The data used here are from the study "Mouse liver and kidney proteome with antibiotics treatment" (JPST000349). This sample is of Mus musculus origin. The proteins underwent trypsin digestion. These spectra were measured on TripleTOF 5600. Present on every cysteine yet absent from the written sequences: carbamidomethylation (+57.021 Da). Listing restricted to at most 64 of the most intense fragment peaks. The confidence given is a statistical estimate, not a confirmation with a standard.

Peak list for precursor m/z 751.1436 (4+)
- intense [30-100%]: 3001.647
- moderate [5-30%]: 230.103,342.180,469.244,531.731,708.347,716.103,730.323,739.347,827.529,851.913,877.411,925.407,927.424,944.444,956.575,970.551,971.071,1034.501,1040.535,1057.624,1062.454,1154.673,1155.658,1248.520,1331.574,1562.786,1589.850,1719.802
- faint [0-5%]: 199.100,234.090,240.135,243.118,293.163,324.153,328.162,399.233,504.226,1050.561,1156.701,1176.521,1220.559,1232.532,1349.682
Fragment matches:
531.73,b9^2
708.35,b6
730.32,b12-H2O^2
827.53,y7
925.41,b8
956.58,y8
970.55,y16^2
1057.62,y9
1062.45,b9
1154.67,y10
1248.52,b10
1331.57,b11-H2O
Peptide: RGHIEDCGHWTQIEKPTEVNQILIK
Certainty: 90%
Other possibilities: none found
Modifications: only the fixed ones; Elemental formula: C131H209N39O40S; Precursor error: +7.1 ppm; Share of listed intensity explained: 35%; Source protein: Bifunctional epoxide hydrolase 2 (Ephx2, P34914); Neutral mass: 3000.545 Da; Order taken from the database: R1-D6, C7-G8, T11-K15, V19-K25